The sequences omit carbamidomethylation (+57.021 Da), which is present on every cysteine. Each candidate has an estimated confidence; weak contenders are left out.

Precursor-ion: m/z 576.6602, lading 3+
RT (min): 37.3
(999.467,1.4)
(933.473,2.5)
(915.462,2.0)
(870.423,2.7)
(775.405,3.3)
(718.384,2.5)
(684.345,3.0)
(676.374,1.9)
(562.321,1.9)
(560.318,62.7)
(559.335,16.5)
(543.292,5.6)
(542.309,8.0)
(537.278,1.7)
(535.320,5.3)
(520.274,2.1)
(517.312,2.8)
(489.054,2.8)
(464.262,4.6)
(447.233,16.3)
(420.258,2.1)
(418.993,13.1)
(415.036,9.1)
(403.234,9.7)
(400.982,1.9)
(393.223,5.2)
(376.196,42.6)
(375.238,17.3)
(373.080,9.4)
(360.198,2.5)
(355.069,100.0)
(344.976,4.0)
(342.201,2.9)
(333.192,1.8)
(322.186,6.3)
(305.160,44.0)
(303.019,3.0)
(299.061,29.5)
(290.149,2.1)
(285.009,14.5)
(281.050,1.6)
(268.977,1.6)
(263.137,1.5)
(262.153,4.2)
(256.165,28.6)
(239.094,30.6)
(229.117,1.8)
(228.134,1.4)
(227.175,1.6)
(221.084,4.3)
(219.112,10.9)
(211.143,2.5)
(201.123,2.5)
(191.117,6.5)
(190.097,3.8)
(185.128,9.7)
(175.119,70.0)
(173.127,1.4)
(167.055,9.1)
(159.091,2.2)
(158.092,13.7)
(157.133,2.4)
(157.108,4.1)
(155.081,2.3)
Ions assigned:
m/z 157.108: y1-H2O
m/z 158.092: y1-NH3
m/z 175.119: y1
m/z 201.123: a2
m/z 228.134: internal-VAG
m/z 229.117: b2
m/z 342.201: b3
m/z 360.198: y4
m/z 447.233: y5
m/z 542.309: y6-H2O
m/z 543.292: y6-NH3
m/z 560.318: y6
m/z 718.384: y8
m/z 775.405: y9
m/z 915.462: y11-H2O
m/z 933.473: y11
Potential peptides:
#1 IDILVAGIGTGGTISGAGR | 0.99
PTMs: none | Elemental formula: C74H130N22O25 | Calculated mass: 1726.9577 Da | Bond coverage: 9 of 18 | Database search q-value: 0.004 | Precursor neutral mass: 1726.959 Da | Order not shown by the fragments: I1-D2, L4-I8, G9-T10, G12-T13, G16-G18

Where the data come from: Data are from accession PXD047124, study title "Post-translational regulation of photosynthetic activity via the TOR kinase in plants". The sample material stems from Nicotiana benthamiana. Proteins were digested with trypsin. Fragmentation: HCD; instrument: Q Exactive.